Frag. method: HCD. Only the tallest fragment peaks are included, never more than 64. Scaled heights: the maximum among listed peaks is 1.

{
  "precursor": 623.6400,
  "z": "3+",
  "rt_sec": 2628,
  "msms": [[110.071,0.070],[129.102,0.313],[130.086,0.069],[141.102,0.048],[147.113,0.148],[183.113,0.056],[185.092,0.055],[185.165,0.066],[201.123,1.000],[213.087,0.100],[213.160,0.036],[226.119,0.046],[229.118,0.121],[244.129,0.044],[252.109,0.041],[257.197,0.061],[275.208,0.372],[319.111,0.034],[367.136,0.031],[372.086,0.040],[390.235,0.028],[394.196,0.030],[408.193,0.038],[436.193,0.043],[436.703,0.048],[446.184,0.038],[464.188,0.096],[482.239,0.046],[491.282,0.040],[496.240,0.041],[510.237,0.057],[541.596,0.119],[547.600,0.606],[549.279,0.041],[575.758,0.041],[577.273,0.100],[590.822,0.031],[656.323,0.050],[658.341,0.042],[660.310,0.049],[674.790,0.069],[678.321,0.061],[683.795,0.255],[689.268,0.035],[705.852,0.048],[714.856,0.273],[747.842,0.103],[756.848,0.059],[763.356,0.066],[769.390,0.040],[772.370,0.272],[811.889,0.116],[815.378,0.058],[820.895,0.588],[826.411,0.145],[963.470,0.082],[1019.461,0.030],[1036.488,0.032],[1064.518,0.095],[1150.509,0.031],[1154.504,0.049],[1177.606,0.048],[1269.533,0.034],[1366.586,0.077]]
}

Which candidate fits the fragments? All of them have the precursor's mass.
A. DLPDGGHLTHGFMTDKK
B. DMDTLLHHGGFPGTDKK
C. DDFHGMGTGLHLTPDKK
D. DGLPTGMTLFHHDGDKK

Answer: A
Ion types: b and y; matched: 14 for A, 4 for B, 3 for C and 3 for D.

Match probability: 99%
Labelled peaks:
110.071 → Imm-H
129.102 → y1-H2O
130.086 → y1-NH3
147.113 → y1
185.092 → int(PD-CO)
201.123 → a2
213.087 → int(PD)
229.118 → b2
244.129 → int(DK)
252.109 → int(GGH)
257.197 → y2-H2O
275.208 → y2
367.136 → int(DGGH)
390.235 → y3
464.188 → int(PDGGH)
482.239 → y8²⁺
491.282 → y4
547.600 → y15³⁺
577.273 → int(PDGGHL)
705.852 → y13-H2O²⁺
714.856 → y13²⁺
769.390 → y6
772.370 → y14²⁺
811.889 → y15-H2O²⁺
820.895 → y15²⁺
826.411 → y7
963.470 → y8
1064.518 → y9
1177.606 → y10